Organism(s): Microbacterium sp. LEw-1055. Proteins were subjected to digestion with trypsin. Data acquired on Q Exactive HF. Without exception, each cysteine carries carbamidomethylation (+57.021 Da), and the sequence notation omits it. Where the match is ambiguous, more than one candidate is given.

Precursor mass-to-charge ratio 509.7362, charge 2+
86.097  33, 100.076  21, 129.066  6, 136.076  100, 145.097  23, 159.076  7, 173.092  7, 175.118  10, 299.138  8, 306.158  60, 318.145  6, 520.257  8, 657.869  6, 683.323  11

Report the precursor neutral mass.
It is 1017.458 Da, since (m/z − 1.00728) × 2 gives that value.

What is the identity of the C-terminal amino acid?
R, that is, arginine.

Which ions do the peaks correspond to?
y1 +R 175.118
y2 +M 306.158
y4 +VD 520.257
y5 +Y 683.323
b2 +AT 173.092
b3-H2O 318.145
a2 145.097
Y immonium 136.076

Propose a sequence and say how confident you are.
#1 ATYYVDMR (0.99)

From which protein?
Orotate phosphoribosyltransferase (pyrE, A0A2T7WX47, Microbacterium testaceum), residues 38 to 45; it is shared, with other genes numbering 1.

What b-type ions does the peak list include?
b2.

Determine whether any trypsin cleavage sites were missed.
It has none.

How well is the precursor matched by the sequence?
The deviation from the calculated m/z of 509.7368 is -1.1 ppm.